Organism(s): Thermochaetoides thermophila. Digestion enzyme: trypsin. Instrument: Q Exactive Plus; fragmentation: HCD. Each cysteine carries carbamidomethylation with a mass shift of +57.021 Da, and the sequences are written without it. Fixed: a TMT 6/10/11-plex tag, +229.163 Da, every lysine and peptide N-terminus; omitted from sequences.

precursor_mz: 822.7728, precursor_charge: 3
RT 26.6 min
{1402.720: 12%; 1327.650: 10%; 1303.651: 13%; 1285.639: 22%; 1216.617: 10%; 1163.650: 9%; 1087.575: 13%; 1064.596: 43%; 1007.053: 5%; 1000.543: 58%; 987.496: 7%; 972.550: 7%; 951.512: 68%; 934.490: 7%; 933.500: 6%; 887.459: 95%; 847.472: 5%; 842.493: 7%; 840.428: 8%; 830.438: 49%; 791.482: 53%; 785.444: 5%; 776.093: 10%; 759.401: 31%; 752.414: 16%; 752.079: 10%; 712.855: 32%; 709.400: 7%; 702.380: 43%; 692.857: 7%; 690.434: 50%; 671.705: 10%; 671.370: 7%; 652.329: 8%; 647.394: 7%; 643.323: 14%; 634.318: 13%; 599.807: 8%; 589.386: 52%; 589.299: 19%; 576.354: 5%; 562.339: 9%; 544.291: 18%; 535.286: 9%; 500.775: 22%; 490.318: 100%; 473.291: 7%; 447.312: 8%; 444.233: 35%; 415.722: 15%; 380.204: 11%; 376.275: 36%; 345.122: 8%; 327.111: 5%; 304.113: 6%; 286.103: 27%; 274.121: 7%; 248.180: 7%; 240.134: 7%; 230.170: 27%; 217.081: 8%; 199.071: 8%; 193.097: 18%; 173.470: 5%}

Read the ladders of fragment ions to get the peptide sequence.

For the precursor at m/z 822.7728 in charge state 3+, the neutral mass is 2465.297 Da.

Start at 19.018 (water plus a proton) and follow the y series from the C-terminus:
y1 376.275: +357.257 = K(+229.16)
y2 490.318: +114.043 = N
y3 589.386: +99.068 = V
y4 690.434: +101.048 = T
y5 791.482: +101.048 = T
y6 951.512: +160.030 = C(+57.02)
y7 1064.596: +113.084 = L/I
Beyond the last y ion, up to the whole peptide (MH+): 1401.71 = residues not identified by this step

b series from the N-terminal end, starting value H+ (1.007):
b? 589.299: +588.292 = residues not identified by this step
b? 702.380: +113.081 = L/I
b? 759.401: +57.021 = G
b? 830.438: +71.037 = A
b? 887.459: +57.021 = G
b? 1000.543: +113.084 = L/I
b? 1087.575: +87.032 = S
b? 1216.617: +129.042 = E
b? 1303.651: +87.034 = S
b? 1402.720: +99.069 = V

Partial sequence: [gap 588.292]LGAGLSESVLCTTVNK. Each L may be isoleucine.

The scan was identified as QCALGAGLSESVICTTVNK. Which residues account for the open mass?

588.292 = [TMT6plex]-QC[Carbamidomethyl]A (calculated 588.289)
Its calculated mass is 2465.302 Da, and the precursor gives 2465.297.

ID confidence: almost certain, 99%
Ion assignments:
199.071  internal SE-H2O
217.081  internal SE
230.170  intact tag
274.121  internal IC
286.103  internal SES-H2O
304.113  internal SES
376.275  y1
473.291  y2-NH3
490.318  y2
589.299  b3
589.386  y3
690.434  y4
702.380  b4
759.401  b5
791.482  y5
830.438  b6
887.459  b7
933.500  y6-H2O
934.490  y6-NH3
951.512  y6
972.550  a8
1000.543  b8
1064.596  y7
1087.575  b9
1216.617  b10
1285.639  b11-H2O
1303.651  b11
1402.720  b12